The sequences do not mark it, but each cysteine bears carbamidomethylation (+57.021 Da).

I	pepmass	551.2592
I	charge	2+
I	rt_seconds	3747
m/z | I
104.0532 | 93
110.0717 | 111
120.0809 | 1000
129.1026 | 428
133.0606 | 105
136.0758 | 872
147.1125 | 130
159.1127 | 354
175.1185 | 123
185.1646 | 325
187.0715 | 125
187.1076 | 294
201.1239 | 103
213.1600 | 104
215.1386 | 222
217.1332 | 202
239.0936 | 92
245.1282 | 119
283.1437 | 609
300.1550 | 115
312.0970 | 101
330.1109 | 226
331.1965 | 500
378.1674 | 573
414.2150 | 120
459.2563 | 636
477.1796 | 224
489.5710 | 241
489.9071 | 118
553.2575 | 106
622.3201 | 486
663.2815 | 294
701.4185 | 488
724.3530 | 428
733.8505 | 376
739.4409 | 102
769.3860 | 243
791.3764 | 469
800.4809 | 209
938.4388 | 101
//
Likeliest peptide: YFKPGMPFD
Conf.: 0.98
Mods: none
Mass error: +3.4 ppm
Explained intensity: 39%
Cleavages seen: 4 of 8
From protein: Complement C3 (C3, P01024)
Position in protein: 363-371
Species: Homo sapiens
Assignments:
ion	m/z
y3	378.1674
y6	663.2815
y7	791.3764
y8	938.4388
b6	724.3530
a2	283.1437
int(KPGM)	414.2150
Imm-M	104.0532
Imm-F	120.0809
Imm-Y	136.0758

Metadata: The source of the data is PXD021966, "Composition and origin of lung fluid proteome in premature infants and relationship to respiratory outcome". This sample is of Homo sapiens origin. Experimental condition: material: tracheal aspirate; clinical group: intubated premature infant with lung injury. Proteins were cut into peptides with trypsin. The peptide ions were fragmented by HCD; the mass spectrometer was Q Exactive.